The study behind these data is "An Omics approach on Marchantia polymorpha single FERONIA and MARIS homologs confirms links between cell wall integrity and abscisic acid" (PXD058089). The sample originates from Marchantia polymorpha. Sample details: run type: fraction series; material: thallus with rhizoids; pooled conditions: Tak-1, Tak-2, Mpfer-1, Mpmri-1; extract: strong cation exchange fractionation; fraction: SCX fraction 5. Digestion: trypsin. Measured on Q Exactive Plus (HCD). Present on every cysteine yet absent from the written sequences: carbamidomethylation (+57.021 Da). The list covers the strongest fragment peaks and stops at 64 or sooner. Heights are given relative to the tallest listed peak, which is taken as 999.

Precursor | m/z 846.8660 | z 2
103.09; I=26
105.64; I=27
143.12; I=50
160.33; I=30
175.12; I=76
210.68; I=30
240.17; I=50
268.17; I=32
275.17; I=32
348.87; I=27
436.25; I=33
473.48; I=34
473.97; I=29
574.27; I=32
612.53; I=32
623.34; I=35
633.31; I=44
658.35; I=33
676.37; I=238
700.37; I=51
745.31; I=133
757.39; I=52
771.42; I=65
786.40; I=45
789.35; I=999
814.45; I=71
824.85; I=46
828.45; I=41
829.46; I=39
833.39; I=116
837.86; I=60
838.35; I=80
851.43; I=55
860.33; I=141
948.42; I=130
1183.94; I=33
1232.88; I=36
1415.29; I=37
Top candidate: DTRQEDDAEAMQQR
Confidence: 0.90
Molecular formula: C64H105N23O29S
Monoisotopic mass: 1691.7169 Da
Intensity explained: 57%
Cleavages seen: 5 of 13
Organism: Marchantia polymorpha
Residues whose order the peaks leave open: T2-D6, A8-E9, A10-Q13
Identified fragments: y1 (175.12) | y5 (633.31) | y7 (833.39) | y8 (948.42) | y13++ (789.35) | b6 (745.31) | b7 (860.33) | p-H2O++ (837.86) | p-NH3++ (838.35)